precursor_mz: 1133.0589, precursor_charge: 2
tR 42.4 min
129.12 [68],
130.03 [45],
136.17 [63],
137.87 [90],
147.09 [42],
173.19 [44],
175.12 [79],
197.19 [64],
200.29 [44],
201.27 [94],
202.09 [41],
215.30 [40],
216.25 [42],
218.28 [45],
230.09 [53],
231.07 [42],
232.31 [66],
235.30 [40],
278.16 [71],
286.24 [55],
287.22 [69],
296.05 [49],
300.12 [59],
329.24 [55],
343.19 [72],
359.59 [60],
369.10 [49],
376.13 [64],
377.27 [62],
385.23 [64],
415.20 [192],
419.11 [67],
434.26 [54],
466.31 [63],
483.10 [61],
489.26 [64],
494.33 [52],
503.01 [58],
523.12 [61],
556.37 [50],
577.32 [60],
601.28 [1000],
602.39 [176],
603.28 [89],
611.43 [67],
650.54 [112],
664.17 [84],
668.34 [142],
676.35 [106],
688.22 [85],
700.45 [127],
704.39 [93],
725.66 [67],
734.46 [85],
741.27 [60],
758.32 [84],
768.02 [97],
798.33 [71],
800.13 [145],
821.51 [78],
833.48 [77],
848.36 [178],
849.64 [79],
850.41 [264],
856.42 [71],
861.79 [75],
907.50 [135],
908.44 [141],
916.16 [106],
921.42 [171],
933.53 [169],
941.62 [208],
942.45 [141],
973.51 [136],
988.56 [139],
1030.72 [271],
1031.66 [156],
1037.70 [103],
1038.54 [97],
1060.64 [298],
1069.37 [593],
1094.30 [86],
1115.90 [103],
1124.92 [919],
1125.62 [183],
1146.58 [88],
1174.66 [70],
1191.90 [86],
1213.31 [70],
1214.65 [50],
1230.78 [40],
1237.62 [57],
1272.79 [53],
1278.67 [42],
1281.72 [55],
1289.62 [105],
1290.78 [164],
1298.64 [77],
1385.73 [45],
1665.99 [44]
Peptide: REEADVRNQAESLVYQTEK - confident, 99%
PTMs: none
Molecular formula: C94H153N29O36
Calculated monoisotopic mass: 2264.1033 Da
Error: -0.0 ppm
Backbone bonds with an ion: 9 of 18
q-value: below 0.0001
Protein's organism: Mycolicibacterium smegmatis
Annotated peaks:
| m/z | ion |
|---|---|
| 601.28 | b_5 |
| 1124.92 | prec-NH3²⁺ |
| 415.20 | b_3 |
| 602.39 | b_5 isotope |
| 668.34 | y_5 |
| 700.45 | b_6 |
| 1298.64 | b_11 |
| 856.42 | b_7 |
| 136.17 | Imm-Y |
| 1281.72 | b_11-NH3 |
| 286.24 | b_2 |
| 1385.73 | b_12 |
| 147.09 | y_1 |
| 1278.67 | y_11-NH3 |

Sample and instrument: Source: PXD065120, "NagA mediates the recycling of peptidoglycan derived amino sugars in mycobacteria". The material is from Mycolicibacterium smegmatis. Recorded for this sample: material: whole cells; medium: Middlebrook 7H9; time: mid-exponential phase (OD600 0.8); genotype: wild type. Proteolysis: trypsin. Instrument of acquisition: Orbitrap Fusion. Fragment tolerance: 0.5 m/z.